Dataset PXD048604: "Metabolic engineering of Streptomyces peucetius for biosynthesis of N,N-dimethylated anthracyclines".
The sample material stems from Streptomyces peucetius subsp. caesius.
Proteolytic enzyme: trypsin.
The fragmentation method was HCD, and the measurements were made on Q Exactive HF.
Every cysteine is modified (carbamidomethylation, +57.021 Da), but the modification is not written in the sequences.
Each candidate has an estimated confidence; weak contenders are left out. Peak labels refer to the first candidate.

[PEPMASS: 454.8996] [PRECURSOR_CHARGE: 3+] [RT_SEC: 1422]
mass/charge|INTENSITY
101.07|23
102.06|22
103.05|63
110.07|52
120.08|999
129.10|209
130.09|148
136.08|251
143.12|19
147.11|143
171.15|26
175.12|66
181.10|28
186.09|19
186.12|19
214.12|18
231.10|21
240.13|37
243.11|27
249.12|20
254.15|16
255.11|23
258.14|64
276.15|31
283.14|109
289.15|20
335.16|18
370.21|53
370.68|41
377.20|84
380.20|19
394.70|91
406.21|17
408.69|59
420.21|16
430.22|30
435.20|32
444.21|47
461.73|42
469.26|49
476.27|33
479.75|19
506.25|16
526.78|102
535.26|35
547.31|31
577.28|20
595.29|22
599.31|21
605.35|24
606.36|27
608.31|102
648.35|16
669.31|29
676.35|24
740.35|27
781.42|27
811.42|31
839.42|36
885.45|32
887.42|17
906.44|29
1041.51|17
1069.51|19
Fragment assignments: y1+ = 147.11, y2+ = 276.15, y3+ = 377.20, y4+ = 476.27, y5+ = 547.31, y7+ = 781.42, y8++ = 469.26, y9++ = 526.78, y10++ = 608.31, b6++ = 408.69, b7+ = 887.42, b7++ = 444.21, y1-H2O+ = 129.10, y1-NH3+ = 130.09, y2-H2O+ = 258.14, y10-H2O++ = 599.31, b9-H2O+ = 1069.51, b9-H2O++ = 535.26, a2+ = 283.14, int(TE) = 231.10, int(YDR) = 435.20, immonium E = 102.06, immonium H = 110.07, immonium F = 120.08, immonium Y = 136.08
Potential peptides:
* FYDRPHAVTEK 99%
Mods: none; Formula: C62H91N17O18; Calculated mass: 1361.6728 Da; Matched intensity: 71%; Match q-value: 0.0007